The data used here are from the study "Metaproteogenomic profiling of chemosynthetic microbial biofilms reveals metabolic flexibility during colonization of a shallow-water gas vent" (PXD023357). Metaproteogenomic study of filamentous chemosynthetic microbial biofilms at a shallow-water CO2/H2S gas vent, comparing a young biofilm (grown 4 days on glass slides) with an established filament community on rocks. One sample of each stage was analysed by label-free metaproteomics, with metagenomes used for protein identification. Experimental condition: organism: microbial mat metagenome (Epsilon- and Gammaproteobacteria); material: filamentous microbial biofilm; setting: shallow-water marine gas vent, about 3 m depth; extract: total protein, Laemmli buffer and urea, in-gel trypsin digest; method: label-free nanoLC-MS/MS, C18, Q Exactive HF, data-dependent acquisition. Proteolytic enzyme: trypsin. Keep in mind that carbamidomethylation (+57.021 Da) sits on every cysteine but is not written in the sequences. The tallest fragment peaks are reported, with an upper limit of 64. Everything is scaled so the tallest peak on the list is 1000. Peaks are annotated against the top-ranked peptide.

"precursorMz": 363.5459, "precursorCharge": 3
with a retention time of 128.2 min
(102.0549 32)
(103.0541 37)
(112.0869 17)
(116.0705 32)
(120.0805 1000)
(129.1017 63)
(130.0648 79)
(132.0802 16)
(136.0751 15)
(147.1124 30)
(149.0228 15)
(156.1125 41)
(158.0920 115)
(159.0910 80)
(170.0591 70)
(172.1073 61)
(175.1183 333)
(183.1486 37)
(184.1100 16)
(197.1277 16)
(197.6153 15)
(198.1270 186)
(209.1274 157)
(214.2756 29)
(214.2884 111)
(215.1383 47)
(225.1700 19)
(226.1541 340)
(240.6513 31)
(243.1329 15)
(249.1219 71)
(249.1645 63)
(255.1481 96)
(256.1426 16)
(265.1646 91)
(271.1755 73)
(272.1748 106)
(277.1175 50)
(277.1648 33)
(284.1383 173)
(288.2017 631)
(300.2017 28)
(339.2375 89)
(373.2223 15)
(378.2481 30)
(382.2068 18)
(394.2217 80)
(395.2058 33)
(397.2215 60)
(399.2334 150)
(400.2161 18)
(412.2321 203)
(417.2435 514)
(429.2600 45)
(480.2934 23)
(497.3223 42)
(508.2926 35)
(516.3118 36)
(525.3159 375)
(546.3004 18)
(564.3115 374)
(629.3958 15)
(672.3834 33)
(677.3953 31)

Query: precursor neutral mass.
It is 1087.616 Da, since (m/z − 1.00728) × 3 gives that value.

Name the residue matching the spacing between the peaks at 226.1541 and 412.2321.
The spacing comes out at 186.0780. That corresponds to tryptophan (W), residue mass 186.0793.

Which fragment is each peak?
ion	m/z
y1	175.12
y2	288.20
y3	417.24
y3^2+	209.13
y4	564.31
y5	677.40
b2	226.15
b3	412.23
b4	525.32
b5	672.38
y1-NH3	158.09
y2-NH3	271.18
y3-H2O	399.23
y3-NH3	400.22
y4-H2O	546.30
b3-H2O	394.22
b3-NH3	395.21
b3-H2O^2+	197.62
b4-NH3	508.29
a4	497.32
int EL-CO	215.14
int EL	243.13
int FE-CO	249.12
int PW-CO	256.14
int FE	277.12
int PW	284.14
int PWI	397.22
E immonium	102.05
R-NH3 immonium	112.09
F immonium	120.08
W immonium	159.09

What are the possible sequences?
KPWIFELR (high)